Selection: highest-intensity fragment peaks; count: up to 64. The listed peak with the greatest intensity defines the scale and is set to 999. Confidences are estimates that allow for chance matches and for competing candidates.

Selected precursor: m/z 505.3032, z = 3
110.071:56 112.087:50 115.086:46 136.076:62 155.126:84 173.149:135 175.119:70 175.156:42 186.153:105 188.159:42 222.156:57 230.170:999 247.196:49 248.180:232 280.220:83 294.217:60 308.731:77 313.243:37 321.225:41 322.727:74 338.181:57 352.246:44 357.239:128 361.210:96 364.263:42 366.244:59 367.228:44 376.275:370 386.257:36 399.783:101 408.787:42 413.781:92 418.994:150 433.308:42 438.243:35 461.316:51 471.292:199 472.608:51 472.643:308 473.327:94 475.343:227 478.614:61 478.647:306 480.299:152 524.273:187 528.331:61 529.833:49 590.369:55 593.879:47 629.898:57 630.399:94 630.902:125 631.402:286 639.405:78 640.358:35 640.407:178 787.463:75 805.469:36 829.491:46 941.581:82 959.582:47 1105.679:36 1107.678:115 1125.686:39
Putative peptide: [+229.1629]-K[+229.1629]GS[+79.9663]LDVK[+229.1629]
Probability correct: 99%
Close rivals: none close
PTMs: a TMT 6/10/11-plex tag on the N-terminus, a TMT 6/10/11-plex tag on K1, phosphorylation on S3 and a TMT 6/10/11-plex tag on K7
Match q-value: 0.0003
Organism: Homo sapiens
Marked peaks:
m/z 230.17: cleaved tag
m/z 376.28: y1
m/z 472.64: precursor-H3PO4+++
m/z 475.34: y2
m/z 471.29: b5-H3PO4++
m/z 357.24: b3-H3PO4++
m/z 413.78: b4-H3PO4++
m/z 941.58: b5-H3PO4
m/z 322.73: b2++
m/z 294.22: b1++
m/z 590.37: y3
m/z 829.49: y6-H3PO4

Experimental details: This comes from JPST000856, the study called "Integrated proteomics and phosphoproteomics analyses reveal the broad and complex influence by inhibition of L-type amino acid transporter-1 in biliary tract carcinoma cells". Organism: Homo sapiens. Sample conditions: strain: HuCCT1; material: biliary tract cancer cells; extract: IMAC phosphopeptide enrichment. Enzyme: trypsin. These spectra were measured on Q Exactive.